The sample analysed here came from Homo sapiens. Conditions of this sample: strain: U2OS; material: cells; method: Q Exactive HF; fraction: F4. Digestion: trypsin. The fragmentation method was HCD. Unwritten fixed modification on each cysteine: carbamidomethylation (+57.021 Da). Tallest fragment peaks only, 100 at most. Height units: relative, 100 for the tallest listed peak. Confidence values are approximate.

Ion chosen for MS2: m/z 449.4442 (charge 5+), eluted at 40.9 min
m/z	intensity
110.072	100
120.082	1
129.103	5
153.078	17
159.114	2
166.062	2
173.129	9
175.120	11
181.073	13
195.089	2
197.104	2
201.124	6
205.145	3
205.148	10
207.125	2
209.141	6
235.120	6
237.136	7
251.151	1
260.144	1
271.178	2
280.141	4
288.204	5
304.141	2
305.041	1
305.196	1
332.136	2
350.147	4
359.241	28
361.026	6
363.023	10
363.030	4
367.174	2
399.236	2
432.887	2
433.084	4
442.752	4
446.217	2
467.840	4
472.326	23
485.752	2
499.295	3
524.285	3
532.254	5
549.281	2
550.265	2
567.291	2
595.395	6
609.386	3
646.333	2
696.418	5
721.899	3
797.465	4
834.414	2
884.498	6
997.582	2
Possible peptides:
#1 [+43.0058]-HVSLSPHGPGPHLSTSHLALR - 0.99
Molecular formula: C98H155N33O28
Mass error: +5.6 ppm
Share of listed intensity explained: 73%
Source protein: Fibrosin-1-like protein (FBRSL1, Q9HCM7)
Protein's organism: Homo sapiens
Precursor neutral mass: 2242.185 Da
Residues the ladder does not order: L4-S5, P6-H7, G8-H12
Annotation:
- 110.072: immonium H
- 359.241: y3+
- 472.326: y4+
- 153.078: a1+
- 181.073: b1+
- 175.120: y1+
- 173.129: SL-CO internal
- 201.124: SL internal
- 235.120: PH internal
- 884.498: y8+
- 288.204: y2+
- 696.418: y6+
- 280.141: b2+
- 797.465: y7+
- 442.752: y8++
- 609.386: y5+
- 721.899: y14++
- 499.295: y9++
- 367.174: b3+
- 446.217: PHGPG internal
- 549.281: b5-H2O+
- 646.333: b6-H2O+
- 195.089: HG internal
- 271.178: y2-NH3+
- 207.125: PH-CO internal
- 997.582: y9+
- 567.291: b5+
- 399.236: y7++
- 305.196: y5++
- 251.151: HL internal